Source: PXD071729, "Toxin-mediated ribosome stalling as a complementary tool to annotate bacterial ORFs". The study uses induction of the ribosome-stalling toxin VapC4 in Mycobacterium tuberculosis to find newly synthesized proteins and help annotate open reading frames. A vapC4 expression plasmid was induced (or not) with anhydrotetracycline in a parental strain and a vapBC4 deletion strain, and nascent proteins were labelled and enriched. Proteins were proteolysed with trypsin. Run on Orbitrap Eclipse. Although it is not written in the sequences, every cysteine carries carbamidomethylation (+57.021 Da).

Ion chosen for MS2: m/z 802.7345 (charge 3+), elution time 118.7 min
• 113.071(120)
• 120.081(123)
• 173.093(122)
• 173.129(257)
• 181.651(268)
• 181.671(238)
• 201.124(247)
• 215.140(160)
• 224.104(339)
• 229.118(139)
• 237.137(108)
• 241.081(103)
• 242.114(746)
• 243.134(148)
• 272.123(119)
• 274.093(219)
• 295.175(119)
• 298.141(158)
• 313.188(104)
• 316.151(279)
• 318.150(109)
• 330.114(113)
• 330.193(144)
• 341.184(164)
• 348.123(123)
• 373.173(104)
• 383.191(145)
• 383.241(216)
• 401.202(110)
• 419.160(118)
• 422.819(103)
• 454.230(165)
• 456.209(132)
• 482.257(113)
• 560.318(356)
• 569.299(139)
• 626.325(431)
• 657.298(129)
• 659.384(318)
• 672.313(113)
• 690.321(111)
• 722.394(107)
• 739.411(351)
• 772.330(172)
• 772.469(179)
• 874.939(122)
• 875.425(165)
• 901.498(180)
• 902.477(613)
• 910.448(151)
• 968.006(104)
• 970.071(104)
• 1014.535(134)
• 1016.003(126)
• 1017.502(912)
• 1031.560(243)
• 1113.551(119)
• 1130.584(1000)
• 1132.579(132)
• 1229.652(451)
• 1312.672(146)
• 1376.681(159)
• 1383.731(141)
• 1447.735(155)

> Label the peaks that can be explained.
- 383.241: y3
- 626.325: y5
- 739.411: y6
- 902.477: y7
- 1017.502: y8
- 1130.584: y9
- 1229.652: y10
- 1376.681: y11
- 1447.735: y12
- 874.939: y15++
- 910.448: y16++
- 722.394: y6-NH3
- 1113.551: y9-NH3
- 1383.731: y12-CH4SO
- 1016.003: y18-NH3++
- 242.114: b3-H2O
- 341.184: b4-H2O
- 456.209: b5-H2O
- 569.299: b6-H2O
- 173.093: internal AT
- 173.129: internal TV-CO
- 201.124: internal TV
- 229.118: internal DL
- 237.137: internal HV
- 272.123: internal AEA
- 298.141: internal TVD-H2O
- 316.151: internal TVD
- 318.150: internal AM(+15.99)V
- 330.114: internal EAM(+15.99)-H2O
- 348.123: internal EAM(+15.99)
- 373.173: internal ATAE
- 401.202: internal DLAT
- 419.160: internal AEAM(+15.99)

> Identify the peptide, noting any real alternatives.
ASTVDLATAEAM(+15.99)VLDYINEHVK [99%]

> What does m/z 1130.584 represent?
The signal at m/z 1130.584 corresponds to y9, namely the last 9 residues (LDYINEHVK), charge 1+.

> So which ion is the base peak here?
What appears at m/z 1130.584 is y9, namely the last 9 residues (LDYINEHVK), charge 1+.

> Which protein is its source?
Oligoribonuclease (orn, P9WIU1), residues 74 to 95.